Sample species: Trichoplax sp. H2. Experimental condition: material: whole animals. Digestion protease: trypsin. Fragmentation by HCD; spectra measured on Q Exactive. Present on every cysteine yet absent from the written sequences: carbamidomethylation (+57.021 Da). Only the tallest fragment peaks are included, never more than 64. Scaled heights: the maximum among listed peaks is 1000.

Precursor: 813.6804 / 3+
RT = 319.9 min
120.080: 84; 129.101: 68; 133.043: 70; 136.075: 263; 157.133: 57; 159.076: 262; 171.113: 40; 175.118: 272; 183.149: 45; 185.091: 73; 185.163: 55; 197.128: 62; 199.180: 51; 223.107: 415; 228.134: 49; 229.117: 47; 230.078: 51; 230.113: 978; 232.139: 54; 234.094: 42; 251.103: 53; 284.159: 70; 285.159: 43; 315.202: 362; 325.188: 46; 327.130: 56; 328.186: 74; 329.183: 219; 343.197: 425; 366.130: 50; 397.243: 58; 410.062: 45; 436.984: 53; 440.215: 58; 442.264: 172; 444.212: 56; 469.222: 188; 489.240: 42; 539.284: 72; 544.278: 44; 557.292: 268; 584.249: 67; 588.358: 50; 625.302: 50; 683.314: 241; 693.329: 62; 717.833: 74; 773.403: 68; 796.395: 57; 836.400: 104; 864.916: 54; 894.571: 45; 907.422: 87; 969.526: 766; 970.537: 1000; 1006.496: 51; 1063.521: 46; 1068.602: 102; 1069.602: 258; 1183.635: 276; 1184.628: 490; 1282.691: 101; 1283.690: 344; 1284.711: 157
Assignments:
120.080: imm F
133.043: imm C(cam)
136.075: imm Y
175.118: y1
223.107: a2
251.103: b2
366.130: b3
469.222: y3
584.249: y4
683.314: y5
796.395: y6
Candidate: SYDATTHFETTCNDIVDMYR (0.90)
Elemental formula: C103H151N27O38S2 | Theoretical neutral mass: 2438.0155 Da | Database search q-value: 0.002
Likely also present: TGAIVDVPVGEELLGR, charge 2, m/z 812.95; its peaks: b2 159.076, b3 230.113, y2 232.139, b4 343.197, b5 442.264, b6 557.292, y10 1068.602, y11 1183.635, y12 1282.691